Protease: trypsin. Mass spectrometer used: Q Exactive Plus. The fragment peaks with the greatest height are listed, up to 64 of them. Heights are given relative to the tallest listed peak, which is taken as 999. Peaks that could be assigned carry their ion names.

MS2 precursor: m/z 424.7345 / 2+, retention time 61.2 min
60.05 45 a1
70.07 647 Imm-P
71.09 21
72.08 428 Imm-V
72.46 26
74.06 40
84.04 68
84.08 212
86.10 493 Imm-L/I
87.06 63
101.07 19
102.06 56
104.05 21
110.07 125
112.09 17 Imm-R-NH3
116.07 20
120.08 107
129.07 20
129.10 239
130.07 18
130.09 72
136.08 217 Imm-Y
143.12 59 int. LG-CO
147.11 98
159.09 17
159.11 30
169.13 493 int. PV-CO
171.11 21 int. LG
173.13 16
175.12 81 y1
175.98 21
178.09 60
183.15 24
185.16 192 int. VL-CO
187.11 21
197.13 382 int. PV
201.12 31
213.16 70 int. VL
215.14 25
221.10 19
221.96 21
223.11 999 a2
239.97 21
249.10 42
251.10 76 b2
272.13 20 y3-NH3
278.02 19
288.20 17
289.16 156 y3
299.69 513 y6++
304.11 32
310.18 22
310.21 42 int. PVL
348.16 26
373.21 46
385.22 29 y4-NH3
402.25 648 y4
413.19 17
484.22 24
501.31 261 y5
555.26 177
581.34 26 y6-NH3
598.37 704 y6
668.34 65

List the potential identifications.
SYPVLGGR 0.99

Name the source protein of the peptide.
Pantothenate kinase 2 (PANK2, Q8L5Y9), residues 124 to 131; number of other genes with the same peptide: 1.

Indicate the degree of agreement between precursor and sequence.
Referenced to the computed m/z of 424.7349, the error is -0.9 ppm.

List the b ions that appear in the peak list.
b2.

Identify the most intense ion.
Peak m/z 223.11 -> a2: the first 2 residues (SY), charge 1+, minus CO.